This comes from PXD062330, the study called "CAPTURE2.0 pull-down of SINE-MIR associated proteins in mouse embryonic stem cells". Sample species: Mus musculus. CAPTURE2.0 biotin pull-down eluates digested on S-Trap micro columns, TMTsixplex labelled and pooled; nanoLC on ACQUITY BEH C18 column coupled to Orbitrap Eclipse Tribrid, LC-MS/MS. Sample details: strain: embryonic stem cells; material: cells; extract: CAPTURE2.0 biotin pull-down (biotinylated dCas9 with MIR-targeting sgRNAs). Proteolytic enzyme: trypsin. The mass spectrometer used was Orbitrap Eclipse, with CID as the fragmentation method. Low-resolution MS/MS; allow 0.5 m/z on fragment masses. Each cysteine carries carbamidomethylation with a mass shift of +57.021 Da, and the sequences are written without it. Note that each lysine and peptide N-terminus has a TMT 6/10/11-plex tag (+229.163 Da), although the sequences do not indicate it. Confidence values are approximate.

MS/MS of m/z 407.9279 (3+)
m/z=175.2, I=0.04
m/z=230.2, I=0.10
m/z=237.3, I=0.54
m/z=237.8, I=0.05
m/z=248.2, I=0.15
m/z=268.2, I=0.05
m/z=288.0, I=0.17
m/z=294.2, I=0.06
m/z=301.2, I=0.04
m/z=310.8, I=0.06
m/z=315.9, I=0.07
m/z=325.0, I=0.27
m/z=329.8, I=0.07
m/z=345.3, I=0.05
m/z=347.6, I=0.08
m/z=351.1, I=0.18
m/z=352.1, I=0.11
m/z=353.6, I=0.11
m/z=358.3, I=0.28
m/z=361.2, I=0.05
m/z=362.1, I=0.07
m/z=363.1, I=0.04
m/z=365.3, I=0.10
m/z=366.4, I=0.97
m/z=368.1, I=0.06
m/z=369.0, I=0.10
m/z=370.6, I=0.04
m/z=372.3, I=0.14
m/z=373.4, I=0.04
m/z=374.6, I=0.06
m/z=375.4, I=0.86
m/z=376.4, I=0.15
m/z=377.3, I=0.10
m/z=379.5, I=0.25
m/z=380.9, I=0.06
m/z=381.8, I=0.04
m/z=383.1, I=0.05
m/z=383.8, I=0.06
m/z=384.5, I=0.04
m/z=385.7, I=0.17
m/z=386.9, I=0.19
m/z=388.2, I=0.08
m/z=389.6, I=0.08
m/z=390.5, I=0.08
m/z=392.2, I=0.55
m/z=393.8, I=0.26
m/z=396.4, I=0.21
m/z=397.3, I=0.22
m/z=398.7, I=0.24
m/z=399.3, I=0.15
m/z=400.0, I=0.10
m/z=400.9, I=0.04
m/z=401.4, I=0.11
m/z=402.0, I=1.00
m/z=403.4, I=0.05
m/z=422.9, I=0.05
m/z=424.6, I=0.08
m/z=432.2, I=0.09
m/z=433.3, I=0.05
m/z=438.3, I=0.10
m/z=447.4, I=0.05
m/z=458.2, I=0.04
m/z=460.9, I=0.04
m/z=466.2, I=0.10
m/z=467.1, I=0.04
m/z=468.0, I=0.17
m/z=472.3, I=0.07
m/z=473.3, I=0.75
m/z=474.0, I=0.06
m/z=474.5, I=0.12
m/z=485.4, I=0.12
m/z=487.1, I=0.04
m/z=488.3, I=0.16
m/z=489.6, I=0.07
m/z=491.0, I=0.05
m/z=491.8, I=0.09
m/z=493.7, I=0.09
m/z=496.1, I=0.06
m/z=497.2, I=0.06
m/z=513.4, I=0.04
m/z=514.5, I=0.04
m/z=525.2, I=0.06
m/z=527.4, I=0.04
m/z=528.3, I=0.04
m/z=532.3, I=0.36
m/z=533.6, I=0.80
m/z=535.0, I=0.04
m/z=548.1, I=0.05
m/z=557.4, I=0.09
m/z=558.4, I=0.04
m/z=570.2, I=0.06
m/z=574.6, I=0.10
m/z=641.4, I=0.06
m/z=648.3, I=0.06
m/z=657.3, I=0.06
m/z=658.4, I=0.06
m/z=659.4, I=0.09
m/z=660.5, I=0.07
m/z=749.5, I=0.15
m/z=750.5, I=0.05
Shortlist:
- HAPLTPK, 0.80
Neutral mass: 1220.762 Da
Peaks accounted for: 402.0 [prec-18^3], 366.4 [b5-18^2], 375.4 [b5^2], 473.3 [y2], 237.3 [y2^2], 358.3 [y1-18], 325.0 [b4^2], 288.0 [y3^2], 749.5 [b5], 438.3 [b2], 574.6 [y3], 557.4 [y3-17], 750.5 [b5+i], 558.4 [y3-17+i]